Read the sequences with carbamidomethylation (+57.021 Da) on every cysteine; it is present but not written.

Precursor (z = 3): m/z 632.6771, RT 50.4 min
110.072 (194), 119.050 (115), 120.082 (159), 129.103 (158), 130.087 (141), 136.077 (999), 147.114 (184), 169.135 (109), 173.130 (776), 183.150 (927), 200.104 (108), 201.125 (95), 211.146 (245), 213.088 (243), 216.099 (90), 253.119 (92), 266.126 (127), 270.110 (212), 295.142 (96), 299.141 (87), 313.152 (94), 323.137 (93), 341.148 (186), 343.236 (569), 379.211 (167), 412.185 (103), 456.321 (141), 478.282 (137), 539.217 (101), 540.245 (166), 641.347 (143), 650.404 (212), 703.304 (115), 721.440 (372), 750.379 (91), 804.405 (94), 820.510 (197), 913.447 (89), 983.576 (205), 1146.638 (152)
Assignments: {"147.11": "y(1) +K", "343.24": "y(3) +PV", "456.32": "y(4) +L", "650.40": "y(6) +GH", "721.44": "y(7) +A", "820.51": "y(8) +V", "983.58": "y(9) +Y", "1146.64": "y(10) +Y", "211.15": "b(2) +PL", "750.38": "b(8)", "913.45": "b(9) +Y", "129.10": "y(1)-H2O", "130.09": "y(1)-NH3", "183.15": "a(2)", "200.10": "internal AQ", "213.09": "internal PD", "266.13": "internal AGH", "270.11": "internal PDG", "341.15": "internal PDGA", "379.21": "internal AGHL", "412.19": "internal PDGAA", "540.25": "internal PDGAAQ", "110.07": "H immonium", "136.08": "Y immonium"}
Proposed sequence: PLPDGAAQYYVAGHLPVK - 99%
Mods: none; Monoisotopic mass: 1894.9941 Da; Matched intensity: 72%; Backbone bonds with an ion: 9 of 17; From protein: WD and tetratricopeptide repeats protein 1 (WDTC1, Q8N5D0); Location: 241-258; Taxon: Homo sapiens; Order not fixed by the main ion series: P1-L2, P3-Q8, G13-H14, P16-V17

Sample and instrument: This sample is of Homo sapiens origin. The enzyme used for digestion was trypsin. Fragmentation was done with HCD.